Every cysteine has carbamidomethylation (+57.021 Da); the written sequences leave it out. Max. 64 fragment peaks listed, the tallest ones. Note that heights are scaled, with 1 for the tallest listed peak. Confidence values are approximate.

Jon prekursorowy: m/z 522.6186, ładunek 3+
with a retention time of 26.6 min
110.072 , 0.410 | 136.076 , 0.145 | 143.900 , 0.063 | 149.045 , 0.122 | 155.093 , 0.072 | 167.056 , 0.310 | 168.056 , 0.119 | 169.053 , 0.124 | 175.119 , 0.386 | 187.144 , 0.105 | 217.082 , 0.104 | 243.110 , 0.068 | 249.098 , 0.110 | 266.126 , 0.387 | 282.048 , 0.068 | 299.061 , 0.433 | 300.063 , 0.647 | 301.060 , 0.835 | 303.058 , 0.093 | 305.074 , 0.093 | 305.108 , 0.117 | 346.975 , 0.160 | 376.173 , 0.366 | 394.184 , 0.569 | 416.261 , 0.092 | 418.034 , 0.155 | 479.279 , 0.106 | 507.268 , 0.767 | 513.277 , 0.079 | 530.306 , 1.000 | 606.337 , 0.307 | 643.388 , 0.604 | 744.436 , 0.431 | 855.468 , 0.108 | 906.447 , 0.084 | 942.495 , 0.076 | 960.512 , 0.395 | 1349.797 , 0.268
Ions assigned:
175.12	y1 +R
416.26	y3 +QI
530.31	y4 +N
643.39	y5 +I
744.44	y6 +T
960.51	y8 +SE
266.13	b2 +HQ
394.18	b3 +Q
507.27	b4 +L
606.34	b5 +V
513.28	y4-17
855.47	y7-18
942.50	y8-18
249.10	b2-17
376.17	b3-18
217.08	SE internal
243.11	NQ internal
110.07	immonium H
Best hit: HQQLVSETINQIR
Certainty: 99%
Precursor mass error: +1.2 ppm
Intensity explained: 60%
Cleavages seen: 9 of 12
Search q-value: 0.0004
Protein's organism: Sordaria macrospora

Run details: The biological source of the sample is Sordaria macrospora. Protease: trypsin. These are HCD spectra acquired on Q Exactive HF.